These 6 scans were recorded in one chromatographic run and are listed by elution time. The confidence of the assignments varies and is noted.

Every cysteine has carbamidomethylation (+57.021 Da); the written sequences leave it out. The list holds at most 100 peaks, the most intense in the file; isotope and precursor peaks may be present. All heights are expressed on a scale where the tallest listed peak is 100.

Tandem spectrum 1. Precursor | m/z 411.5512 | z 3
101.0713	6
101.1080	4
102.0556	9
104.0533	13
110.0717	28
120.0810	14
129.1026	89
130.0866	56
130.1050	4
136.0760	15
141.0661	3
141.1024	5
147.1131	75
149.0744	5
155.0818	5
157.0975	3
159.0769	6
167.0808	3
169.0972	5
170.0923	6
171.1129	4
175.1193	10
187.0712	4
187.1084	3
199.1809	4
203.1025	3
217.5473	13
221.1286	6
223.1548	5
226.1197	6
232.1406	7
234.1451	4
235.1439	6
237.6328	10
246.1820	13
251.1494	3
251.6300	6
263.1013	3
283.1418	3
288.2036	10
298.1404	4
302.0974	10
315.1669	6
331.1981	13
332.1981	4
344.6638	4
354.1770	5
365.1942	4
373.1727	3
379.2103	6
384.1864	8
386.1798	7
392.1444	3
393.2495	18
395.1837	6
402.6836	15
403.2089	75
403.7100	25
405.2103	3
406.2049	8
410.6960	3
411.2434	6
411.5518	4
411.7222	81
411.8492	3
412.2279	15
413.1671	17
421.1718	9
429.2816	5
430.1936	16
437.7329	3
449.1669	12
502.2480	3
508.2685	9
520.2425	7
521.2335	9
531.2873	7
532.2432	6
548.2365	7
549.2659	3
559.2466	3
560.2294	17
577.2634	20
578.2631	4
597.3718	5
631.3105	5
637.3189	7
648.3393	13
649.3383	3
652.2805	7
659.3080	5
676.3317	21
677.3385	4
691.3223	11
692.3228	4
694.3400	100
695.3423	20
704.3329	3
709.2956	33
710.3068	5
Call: HLGGHEGTIPSK (confidence 0.99)
Calculated mass: 1231.6309 Da; Mass error: +0.7 ppm; Intensity explained: 27%; Order not fixed by the main ion series: H1-L2, E6-G7
Annotation:
129.1026  y1-18
147.1131  y1
130.0866  y1-17
110.0717  imm. H
331.1981  y3
102.0556  imm. E
386.1798  b8-18^2+
395.1837  b8^2+
251.6300  b5^2+
223.1548  a2
332.1981  y3 isotope
101.1080  imm. K
234.1451  y2
365.1942  b4
411.5518  parent^3+
344.6638  b7^2+
130.1050  y1-18 isotope
157.0975  y3-18^2+
251.1494  b2
502.2480  b5
Likely also present: KGEDFVK (2+), giving y2 246.1820, b3 315.1669, y3 393.2495, b4 430.1936, b5 577.2634, y5 637.3189, b6 676.3317, y6 694.3400

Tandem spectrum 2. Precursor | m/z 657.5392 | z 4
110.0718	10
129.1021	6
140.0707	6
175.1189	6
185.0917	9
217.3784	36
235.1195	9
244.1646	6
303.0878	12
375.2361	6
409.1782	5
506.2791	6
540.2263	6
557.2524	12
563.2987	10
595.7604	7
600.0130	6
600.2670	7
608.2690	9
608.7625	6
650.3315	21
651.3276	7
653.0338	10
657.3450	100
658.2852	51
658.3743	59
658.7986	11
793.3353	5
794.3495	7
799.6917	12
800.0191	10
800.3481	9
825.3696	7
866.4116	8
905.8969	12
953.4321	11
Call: ETPHSHQPQHQDHDSSESGMLSR (confidence 0.90)
Calculated mass: 2626.1215 Da; Mass error: +2.4 ppm; Intensity explained: 31%; Order not fixed by the main ion series: E1-T2, P3-Q7, P8-Q9, H10-D14, S16-E17, L21-S22
Annotation:
650.3315  y6
799.6917  y21^3+
905.8969  y16^2+
953.4321  y9
653.0338  parent-18^4+
800.0191  y21^3+ isotope
110.0718  imm. H
563.2987  y5
235.1195  int PH
800.3481  y21^3+ 2nd isotope
866.4116  y8
600.2670  y21^4+ isotope
375.2361  y3
600.0130  y21^4+
506.2791  y4
175.1189  y1
793.3353  y14^2+
409.1782  b7^2+

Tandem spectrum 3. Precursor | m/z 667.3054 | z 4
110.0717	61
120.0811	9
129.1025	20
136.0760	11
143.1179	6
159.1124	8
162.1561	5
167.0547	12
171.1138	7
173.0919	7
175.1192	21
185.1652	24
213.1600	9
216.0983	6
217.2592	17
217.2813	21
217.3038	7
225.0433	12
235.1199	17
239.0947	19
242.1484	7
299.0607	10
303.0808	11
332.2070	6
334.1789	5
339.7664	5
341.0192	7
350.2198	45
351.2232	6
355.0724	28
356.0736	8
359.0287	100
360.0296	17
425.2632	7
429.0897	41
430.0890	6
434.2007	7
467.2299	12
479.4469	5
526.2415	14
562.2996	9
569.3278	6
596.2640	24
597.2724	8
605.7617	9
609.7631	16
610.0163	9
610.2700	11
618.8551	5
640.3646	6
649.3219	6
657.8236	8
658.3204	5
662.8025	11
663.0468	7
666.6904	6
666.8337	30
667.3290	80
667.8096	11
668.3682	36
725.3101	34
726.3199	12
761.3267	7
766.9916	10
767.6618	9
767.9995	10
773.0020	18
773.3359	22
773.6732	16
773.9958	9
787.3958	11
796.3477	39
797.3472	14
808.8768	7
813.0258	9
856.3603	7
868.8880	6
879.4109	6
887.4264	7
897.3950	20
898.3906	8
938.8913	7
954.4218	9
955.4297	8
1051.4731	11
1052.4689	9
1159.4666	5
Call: LVHPTDKFCNKDCPGTAEEYER (confidence 0.90)
Calculated mass: 2665.1901 Da; Mass error: +0.9 ppm; Intensity explained: 40%; Order not fixed by the main ion series: L1-V2, P4-C13, Y20-E21
Annotation:
110.0717  imm. H
350.2198  b3
796.3477  y6
725.3101  y5
596.2640  y4
185.1652  a2
773.3359  y19^3+ isotope
175.1192  y1
897.3950  y7
773.0020  y19^3+
235.1199  int HP
773.6732  y19^3+ 2nd isotope
797.3472  y6 isotope
526.2415  y9^2+
467.2299  y3
726.3199  y5 isotope
136.0760  imm. Y
662.8025  parent-18^4+
1051.4731  y9
954.4218  y8
1052.4689  y9 isotope
120.0811  imm. F
213.1600  b2
955.4297  y8 isotope
597.2724  y4 isotope
898.3906  y7 isotope
663.0468  parent-17^4+
173.0919  int TA
332.2070  b3-18
351.2232  b3 isotope

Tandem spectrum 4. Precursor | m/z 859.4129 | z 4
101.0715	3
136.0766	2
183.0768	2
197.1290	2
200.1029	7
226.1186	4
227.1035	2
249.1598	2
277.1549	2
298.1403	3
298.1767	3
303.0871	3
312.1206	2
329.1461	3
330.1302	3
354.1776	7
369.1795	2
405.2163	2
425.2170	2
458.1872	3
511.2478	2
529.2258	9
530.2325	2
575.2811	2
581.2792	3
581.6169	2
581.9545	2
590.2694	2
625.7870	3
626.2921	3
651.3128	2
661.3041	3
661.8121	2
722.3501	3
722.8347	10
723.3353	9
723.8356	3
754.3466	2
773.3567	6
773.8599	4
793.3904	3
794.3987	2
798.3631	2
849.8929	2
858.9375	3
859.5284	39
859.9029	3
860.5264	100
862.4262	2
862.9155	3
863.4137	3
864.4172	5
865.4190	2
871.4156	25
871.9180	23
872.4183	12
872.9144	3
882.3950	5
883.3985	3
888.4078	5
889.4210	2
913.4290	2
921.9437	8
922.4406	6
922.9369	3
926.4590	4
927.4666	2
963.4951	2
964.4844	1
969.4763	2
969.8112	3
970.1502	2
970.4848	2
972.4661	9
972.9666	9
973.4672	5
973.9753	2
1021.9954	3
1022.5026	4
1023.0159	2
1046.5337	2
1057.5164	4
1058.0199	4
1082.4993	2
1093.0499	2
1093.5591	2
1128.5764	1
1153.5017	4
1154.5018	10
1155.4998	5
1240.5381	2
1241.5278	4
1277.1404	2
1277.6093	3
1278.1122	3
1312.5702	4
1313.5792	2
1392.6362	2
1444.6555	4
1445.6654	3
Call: AQEEAPQQPEAAAAVTTPVTPAGHGHPEANSNEK (confidence 0.99)
Calculated mass: 3433.6135 Da; Mass error: +2.6 ppm; Intensity explained: 53%; Order not fixed by the main ion series: A1-Q2, P6-Q7, P9-A12, P18-V19, P21-H24, G25-H26, P27-K34
Annotation:
871.4156  y17^2+
871.9180  y17^2+ isotope
872.4183  y17^2+ 2nd isotope
722.8347  y14^2+
972.9666  y19^2+ isotope
972.4661  y19^2+
529.2258  b5
723.3353  y14^2+ isotope
921.9437  y18^2+
200.1029  b2
354.1776  int PQQ
773.3567  y15^2+
922.4406  y18^2+ isotope
888.4078  y8
882.3950  b8
973.4672  y19^2+ 2nd isotope
1444.6555  y14
226.1186  int PQ
1058.0199  y21^2+ isotope
1057.5164  y21^2+
773.8599  y15^2+ isotope
1022.5026  y20^2+ isotope
1021.9954  y20^2+
458.1872  b4
872.9144  y17^2+ 3rd isotope
922.9369  y18^2+ 2nd isotope
581.2792  y17^3+
723.8356  y14^2+ 2nd isotope
883.3985  b8 isotope
330.1302  int EEA
862.9155  y17-17^2+
329.1461  b3
298.1767  int TPV
1445.6654  y14 isotope
969.8112  y29^3+ isotope
101.0715  imm. Q
298.1403  int EAP
863.4137  y17-17^2+ isotope
862.4262  y17-18^2+
970.1502  y29^3+ 2nd isotope
651.3128  int PQQPEA
581.6169  y17^3+ isotope
227.1035  int PE
530.2325  b5 isotope
183.0768  b2-17
511.2478  int PEAAAA
197.1290  int PV
973.9753  y19^2+ 3rd isotope
969.4763  y29^3+
1082.4993  y10
1093.5591  y22^2+ isotope
425.2170  int APQQ
369.1795  int PEAA
1277.1404  y26^2+
312.1206  b3-17
970.4848  y29^3+ 3rd isotope
581.9545  y17^3+ 2nd isotope
754.3466  b7
1093.0499  y22^2+
1392.6362  b14
913.4290  y18-17^2+

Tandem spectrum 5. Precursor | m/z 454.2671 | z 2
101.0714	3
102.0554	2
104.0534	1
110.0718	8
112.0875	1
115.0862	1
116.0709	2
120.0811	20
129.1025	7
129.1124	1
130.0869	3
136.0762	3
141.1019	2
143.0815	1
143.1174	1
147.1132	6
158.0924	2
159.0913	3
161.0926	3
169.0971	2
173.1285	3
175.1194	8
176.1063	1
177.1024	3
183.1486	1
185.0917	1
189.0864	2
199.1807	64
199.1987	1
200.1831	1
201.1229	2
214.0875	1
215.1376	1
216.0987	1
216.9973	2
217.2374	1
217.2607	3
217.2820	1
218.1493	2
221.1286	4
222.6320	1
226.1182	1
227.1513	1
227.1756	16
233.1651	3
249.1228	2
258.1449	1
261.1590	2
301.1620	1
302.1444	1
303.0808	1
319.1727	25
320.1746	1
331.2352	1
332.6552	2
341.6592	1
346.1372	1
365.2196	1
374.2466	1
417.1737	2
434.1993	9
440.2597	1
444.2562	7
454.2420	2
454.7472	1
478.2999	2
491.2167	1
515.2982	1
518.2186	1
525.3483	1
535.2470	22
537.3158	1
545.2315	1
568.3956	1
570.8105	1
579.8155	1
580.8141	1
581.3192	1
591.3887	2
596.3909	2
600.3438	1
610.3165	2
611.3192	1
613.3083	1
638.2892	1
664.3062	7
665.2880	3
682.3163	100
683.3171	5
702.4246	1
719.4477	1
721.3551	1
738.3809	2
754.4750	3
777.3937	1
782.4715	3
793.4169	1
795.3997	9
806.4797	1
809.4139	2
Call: TSQIFLAK (confidence 0.90)
Calculated mass: 906.5175 Da; Mass error: +2.4 ppm; Intensity explained: 13%; Order not fixed by the main ion series: none
Annotation:
120.0811  imm. F
129.1025  y1-18
147.1132  y1
130.0869  y1-17
161.0926  a2
101.0714  imm. Q
218.1493  y2
478.2999  y4
591.3887  y5
189.0864  b2
201.1229  y2-17
806.4797  y7
702.4246  y6-17
719.4477  y6
331.2352  y3
Likely also present: RVGIVAWHPTAR (3+), giving y1 175.1194, y4 444.2562, b5 525.3483, y5 581.3192, b6 596.3909, b7 782.4715

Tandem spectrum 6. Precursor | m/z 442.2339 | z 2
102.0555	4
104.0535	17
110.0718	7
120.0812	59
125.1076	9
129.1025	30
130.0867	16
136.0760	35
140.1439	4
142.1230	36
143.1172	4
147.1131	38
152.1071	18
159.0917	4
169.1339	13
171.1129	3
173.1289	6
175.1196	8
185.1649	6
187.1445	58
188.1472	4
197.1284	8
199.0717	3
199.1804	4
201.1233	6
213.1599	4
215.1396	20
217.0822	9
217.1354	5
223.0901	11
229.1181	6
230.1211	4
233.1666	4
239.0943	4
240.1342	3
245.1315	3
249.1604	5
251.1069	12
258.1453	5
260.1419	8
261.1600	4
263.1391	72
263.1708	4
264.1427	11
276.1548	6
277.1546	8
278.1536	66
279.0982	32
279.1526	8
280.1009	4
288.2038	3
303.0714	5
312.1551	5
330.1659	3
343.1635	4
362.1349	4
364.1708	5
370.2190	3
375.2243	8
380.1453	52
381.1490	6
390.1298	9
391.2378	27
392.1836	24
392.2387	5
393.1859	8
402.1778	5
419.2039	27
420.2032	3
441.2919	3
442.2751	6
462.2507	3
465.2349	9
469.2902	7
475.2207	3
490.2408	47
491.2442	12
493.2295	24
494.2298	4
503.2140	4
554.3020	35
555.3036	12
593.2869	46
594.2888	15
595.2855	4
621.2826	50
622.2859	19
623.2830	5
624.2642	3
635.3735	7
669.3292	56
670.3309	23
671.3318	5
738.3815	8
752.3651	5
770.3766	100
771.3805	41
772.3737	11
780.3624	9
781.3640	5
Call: ITYDFPK (confidence 0.80); alternatively ITDYFPK (confidence 0.10)
These differ by one swap of neighbours.
Annotation (best match):
770.3766  y6
120.0812  imm. F
187.1445  a2
669.3292  y5
380.1453  int TYD
771.3805  y6 isotope
147.1131  y1
136.0760  imm. Y
129.1025  y1-18
391.2378  y3
493.2295  b4
670.3309  y5 isotope
215.1396  b2
130.0867  y1-17
465.2349  a4
197.1284  b2-18
381.1490  int TYD isotope
671.3318  y5 2nd isotope
752.3651  y6-18
392.2387  y3 isotope
494.2298  b4 isotope
362.1349  int TYD-18
188.1472  a2 isotope
475.2207  b4-18

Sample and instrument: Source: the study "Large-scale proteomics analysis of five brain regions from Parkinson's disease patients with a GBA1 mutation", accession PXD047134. Material from Homo sapiens was analysed. Non-targeted proteomics of post-mortem brain tissue from Parkinson's disease patients with a GBA1 mutation, idiopathic Parkinson's disease patients and matched controls. The study asks how protein levels and pathways differ between these groups across five brain regions. The proteins underwent trypsin digestion. For these measurements the instrument was Q Exactive HF and fragmentation was done by HCD.